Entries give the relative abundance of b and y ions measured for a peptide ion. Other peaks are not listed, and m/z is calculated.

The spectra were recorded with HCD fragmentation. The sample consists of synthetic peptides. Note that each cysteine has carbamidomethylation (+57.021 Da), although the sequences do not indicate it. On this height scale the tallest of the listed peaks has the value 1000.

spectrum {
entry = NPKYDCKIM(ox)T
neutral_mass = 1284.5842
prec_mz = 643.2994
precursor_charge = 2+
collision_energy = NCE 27
#	mass	rel_int	label
1	120.066	139	y1
2	267.101	472	y2
3	537.752	923	y8++
4	583.770	756	b9++
5	586.278	1000	y9++
6	668.311	244	y5
7	783.338	382	y6
8	946.401	724	y7
9	1019.498	216	b8
}

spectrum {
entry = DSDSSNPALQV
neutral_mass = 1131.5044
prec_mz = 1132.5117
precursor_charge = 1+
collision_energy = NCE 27
#	mass	rel_int	label
1	246.145	79	y2
2	359.229	57	y3
3	405.125	49	b4
4	527.319	1000	y5
5	606.200	138	b6
6	641.362	73	y6
7	703.253	40	b7
8	774.290	323	b8
9	887.374	363	b9
10	1015.433	148	b10
}

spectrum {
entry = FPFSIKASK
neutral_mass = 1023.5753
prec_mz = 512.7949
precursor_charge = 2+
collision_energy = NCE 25
#	mass	rel_int	label
1	147.113	26	y1
2	234.145	21	y2
3	245.128	170	b2
4	305.182	25	y3
5	317.200	2	y6++
6	390.734	130	y7++
7	392.197	36	b3
8	433.277	25	y4
9	439.261	1000	y8++
10	479.229	15	b4
11	546.361	32	y5
12	592.313	9	b5
13	633.393	135	y6
14	720.408	13	b6
15	780.461	297	y7
16	791.445	16	b7
17	877.514	80	y8
}

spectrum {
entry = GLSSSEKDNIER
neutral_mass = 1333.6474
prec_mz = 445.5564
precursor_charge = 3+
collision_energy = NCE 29
#	mass	rel_int	label
1	171.113	166	b2
2	175.119	79	y1
3	258.145	25	b3
4	304.162	66	y2
5	345.177	3	b4
6	387.709	82	y6++
7	417.246	35	y3
8	452.230	40	y7++
9	495.746	254	y8++
10	531.289	97	y4
11	539.262	260	y9++
12	582.778	1000	y10++
13	646.315	196	y5
14	774.410	111	y6
15	903.453	47	y7
16	990.485	56	y8
17	1077.517	3	y9
}

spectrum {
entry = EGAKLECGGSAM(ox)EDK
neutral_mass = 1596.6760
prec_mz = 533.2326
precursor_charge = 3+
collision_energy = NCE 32
#	mass	rel_int	label
1	147.113	410	y1
2	187.071	69	b2
3	262.140	438	y2
4	305.131	107	y5++
5	348.647	305	y6++
6	391.182	368	y3
7	485.684	259	y9++
8	538.218	888	y4
9	609.255	834	y5
10	628.330	106	b6
11	696.287	719	y6
12	734.824	238	y14++
13	753.308	806	y7
14	810.330	1000	y8
15	970.360	107	y9
}

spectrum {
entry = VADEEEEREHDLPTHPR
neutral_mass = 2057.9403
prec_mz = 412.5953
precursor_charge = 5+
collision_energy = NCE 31
#	mass	rel_int	label
1	136.589	22	y2++
2	171.113	680	b2
3	175.119	197	y1
4	205.119	56	y3++
5	272.172	391	y2
6	304.169	356	y5++
7	360.711	122	y6++
8	409.231	180	y3
9	447.185	73	b11+++
10	462.901	53	y11+++
11	486.754	47	y8++
12	505.915	59	y12+++
13	510.278	200	y4
14	544.225	40	b5
15	544.231	40	b9++
16	548.929	121	y13+++
17	591.943	83	y14+++
18	607.331	1000	y5
19	630.286	184	y15+++
20	693.847	41	y11++
21	720.415	175	y6
22	758.369	94	y12++
23	822.890	88	y13++
24	835.442	77	y7
}

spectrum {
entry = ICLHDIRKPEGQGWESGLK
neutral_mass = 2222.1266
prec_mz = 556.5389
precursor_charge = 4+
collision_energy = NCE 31
#	mass	rel_int	label
1	147.113	336	y1
2	159.113	35	y3++
3	260.197	81	y2
4	267.150	56	y5++
5	274.122	227	b2
6	317.218	48	y3
7	387.206	33	b3
8	404.250	173	y4
9	491.260	30	y13+++
10	524.265	80	b4
11	528.955	829	y14+++
12	533.293	281	y5
13	564.288	38	b14+++
14	567.297	36	y15+++
15	567.316	36	b9++
16	594.288	53	y11++
17	607.302	131	b15+++
18	612.983	356	y16+++
19	631.837	39	b10++
20	639.292	333	b5
21	650.678	550	y17+++
22	655.320	80	b17+++
23	658.336	50	y12++
24	660.348	149	b11++
25	704.021	1000	y18+++
26	719.372	133	y6
27	724.377	81	b12++
28	736.386	62	y13++
29	752.888	89	b13++
30	776.394	275	y7
31	792.928	55	y14++
32	845.928	68	b14++
33	850.442	165	y15++
34	910.449	55	b15++
35	918.971	78	y16++
36	961.474	38	y9
37	982.476	80	b17++
}

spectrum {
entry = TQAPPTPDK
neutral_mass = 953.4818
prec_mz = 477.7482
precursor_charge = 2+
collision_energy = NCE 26
#	mass	rel_int	label
1	147.113	26	y1
2	230.114	865	b2
3	262.140	5	y2
4	301.151	367	b3
5	327.676	77	y6++
6	359.193	124	y3
7	363.195	7	y7++
8	398.203	4	b4
9	427.224	14	y8++
10	460.240	42	y4
11	557.293	97	y5
12	596.304	17	b6
13	654.346	948	y6
14	725.383	1000	y7
15	853.441	7	y8
}

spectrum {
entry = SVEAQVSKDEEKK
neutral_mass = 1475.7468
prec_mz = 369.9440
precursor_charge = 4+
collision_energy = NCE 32
#	mass	rel_int	label
1	147.113	975	y1
2	187.108	850	b2
3	275.208	686	y2
4	316.150	295	b3
5	387.187	173	b4
6	388.711	229	y6++
7	404.250	218	y3
8	432.227	1000	y7++
9	481.761	325	y8++
10	533.293	317	y4
11	648.320	966	y5
12	776.415	279	y6
13	863.447	530	y7
14	962.515	80	y8
}

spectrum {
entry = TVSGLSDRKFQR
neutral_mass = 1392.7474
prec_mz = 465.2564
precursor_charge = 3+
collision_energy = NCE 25
#	mass	rel_int	label
1	175.119	9	y1
2	201.123	79	b2
3	288.155	7	b3
4	367.725	17	y5++
5	425.238	2	y6++
6	450.246	2	y3
7	468.754	12	y7++
8	525.296	9	y8++
9	545.293	2	b6
10	553.807	60	y9++
11	597.323	1000	y10++
12	646.857	33	y11++
}

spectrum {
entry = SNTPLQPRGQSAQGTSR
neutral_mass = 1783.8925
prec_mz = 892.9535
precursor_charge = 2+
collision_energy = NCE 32
#	mass	rel_int	label
1	175.119	1000	y1
2	202.082	604	b2
3	262.151	201	y2
4	303.130	455	b3
5	513.267	292	b5
6	572.794	323	y11++
7	619.316	449	y6
8	619.318	449	b12++
9	641.325	234	b6
10	706.348	318	y7
11	741.892	871	y14++
12	792.416	501	y15++
13	891.428	872	y9
14	894.479	264	b8
15	1237.628	325	b12
16	1422.708	368	b14
17	1610.788	195	b16
}

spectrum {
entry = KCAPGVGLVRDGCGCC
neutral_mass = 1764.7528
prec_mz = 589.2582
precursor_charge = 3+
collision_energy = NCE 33
#	mass	rel_int	label
1	179.048	1000	y1
2	289.133	83	b2
3	307.160	7	b6++
4	335.671	23	b7++
5	339.079	151	y2
6	360.170	126	b3
7	392.213	7	b8++
8	396.101	40	y3
9	457.223	8	b4
10	514.244	147	b5
11	519.797	62	b10++
12	556.131	10	y4
13	577.311	29	b11++
14	605.822	28	b12++
15	613.153	5	y5
16	613.313	54	b6
17	670.334	150	b7
18	685.837	51	b13++
19	714.348	111	b14++
20	728.180	5	y6
21	783.418	48	b8
22	794.363	53	b15++
23	882.487	8	b9
24	884.281	81	y7
25	983.349	63	y8
26	1096.433	11	y9
27	1153.455	23	y10
}

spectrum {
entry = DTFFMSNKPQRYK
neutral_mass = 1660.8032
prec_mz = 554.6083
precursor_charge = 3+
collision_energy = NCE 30
#	mass	rel_int	label
1	147.113	92	y1
2	217.082	219	b2
3	310.176	11	y2
4	346.198	14	y5++
5	364.150	53	b3
6	410.245	20	y6++
7	467.267	32	y7++
8	510.783	254	y8++
9	511.219	15	b4
10	576.303	737	y9++
11	649.837	1000	y10++
12	691.389	243	y5
13	723.372	675	y11++
14	773.895	15	y12++
15	819.484	18	y6
16	933.526	15	y7
17	1020.559	46	y8
18	1151.599	15	y9
}